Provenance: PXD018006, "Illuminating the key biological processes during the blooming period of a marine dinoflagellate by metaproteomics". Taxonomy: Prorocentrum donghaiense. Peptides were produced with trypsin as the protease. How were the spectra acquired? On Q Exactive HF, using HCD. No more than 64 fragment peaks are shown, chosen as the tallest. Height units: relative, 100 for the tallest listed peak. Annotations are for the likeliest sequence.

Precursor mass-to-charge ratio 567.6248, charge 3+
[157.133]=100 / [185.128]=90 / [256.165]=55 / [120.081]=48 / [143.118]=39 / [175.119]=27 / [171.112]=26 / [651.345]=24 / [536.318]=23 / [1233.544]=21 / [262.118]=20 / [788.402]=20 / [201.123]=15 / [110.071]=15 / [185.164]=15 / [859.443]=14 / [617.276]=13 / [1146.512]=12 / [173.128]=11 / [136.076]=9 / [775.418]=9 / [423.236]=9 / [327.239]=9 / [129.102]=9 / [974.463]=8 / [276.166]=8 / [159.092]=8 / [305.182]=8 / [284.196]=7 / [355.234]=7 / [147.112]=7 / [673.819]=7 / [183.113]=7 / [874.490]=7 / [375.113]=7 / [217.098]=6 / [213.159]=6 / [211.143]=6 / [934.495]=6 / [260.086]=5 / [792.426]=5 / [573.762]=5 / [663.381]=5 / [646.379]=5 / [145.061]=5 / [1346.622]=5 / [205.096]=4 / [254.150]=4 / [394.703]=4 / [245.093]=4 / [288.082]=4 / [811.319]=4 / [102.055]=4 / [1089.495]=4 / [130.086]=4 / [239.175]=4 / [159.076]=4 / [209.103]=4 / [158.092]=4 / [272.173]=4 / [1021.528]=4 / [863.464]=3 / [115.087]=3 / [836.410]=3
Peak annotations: 175.119 is y1+ +R; 276.166 is y2+ +T; 423.236 is y3+ +F; 536.318 is y4+ +L; 651.345 is y5+ +D; 788.402 is y6+ +H; 394.703 is y6++; 859.443 is y7+ +A; 974.463 is y8+ +D; 1089.495 is y9+ +D; 1146.512 is y10+ +G; 573.762 is y10++; 1233.544 is y11+ +S; 617.276 is y11++; 1346.622 is y12+ +L; 673.819 is y12++; 185.128 is b2+ +AL; 256.165 is b3+ +A; 355.234 is b4+ +V; 158.092 is y1-NH3+; 157.133 is a2+; 327.239 is a4+; 143.118 is AV-CO internal; 145.061 is SG internal; 171.112 is AV internal; 173.128 is LS-CO internal; 183.113 is LS-H2O internal; 185.164 is VL-CO internal; 201.123 is LS internal; 209.103 is AH internal; 213.159 is VL internal; 260.086 is SGD internal; 284.196 is LAV internal; 288.082 is GDD internal; 375.113 is SGDD internal; 110.071 is immonium H; 120.081 is immonium F
Candidate: ALAVLSGDDAHDLFTR
Certainty: 99%
Other contenders: -
Modified residues: none
Intensity explained: 81%
Bond coverage: 14 of 15
Protein match: Uncharacterized protein (PCOR1329_LOCUS7993, A0ABN9Q5C0)
Residues the ladder does not order: A1-L2